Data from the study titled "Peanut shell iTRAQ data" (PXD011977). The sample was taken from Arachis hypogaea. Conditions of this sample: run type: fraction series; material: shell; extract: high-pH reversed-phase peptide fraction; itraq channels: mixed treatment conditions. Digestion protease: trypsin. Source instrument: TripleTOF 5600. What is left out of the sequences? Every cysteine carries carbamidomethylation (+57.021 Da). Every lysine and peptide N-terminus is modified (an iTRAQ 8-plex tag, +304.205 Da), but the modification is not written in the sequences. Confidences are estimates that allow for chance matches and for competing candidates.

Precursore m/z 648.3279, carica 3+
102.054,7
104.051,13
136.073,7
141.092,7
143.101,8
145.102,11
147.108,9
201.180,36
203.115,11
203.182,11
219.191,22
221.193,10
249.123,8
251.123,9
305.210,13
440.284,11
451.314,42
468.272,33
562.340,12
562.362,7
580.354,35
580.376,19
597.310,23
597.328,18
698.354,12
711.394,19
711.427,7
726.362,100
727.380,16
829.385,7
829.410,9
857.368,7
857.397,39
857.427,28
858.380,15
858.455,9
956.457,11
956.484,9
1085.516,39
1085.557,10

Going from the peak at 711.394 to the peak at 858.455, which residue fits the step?
The two peaks differ by 147.061; this matches phenylalanine (F), residue mass 147.068.

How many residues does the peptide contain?
Number of residues: 10.

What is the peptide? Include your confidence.
YEEMVEFMEK
Certainty: 0.99

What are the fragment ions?
451.314,y(1)
580.354,y(2)
711.394,y(3)
858.455,y(4)
468.272,b(1)
597.310,b(2)
726.362,b(3)
857.397,b(4)
956.457,b(5)
1085.516,b(6)
562.340,y(2)-18
440.284,a(1)
698.354,a(3)
102.054,immonium E
104.051,immonium M
136.073,immonium Y
305.210,cleaved tag

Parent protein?
14-3-3 domain-containing protein (Ahy_A07g033487, A0A445C9D4), residues 24 to 33 (shared; other genes: 2).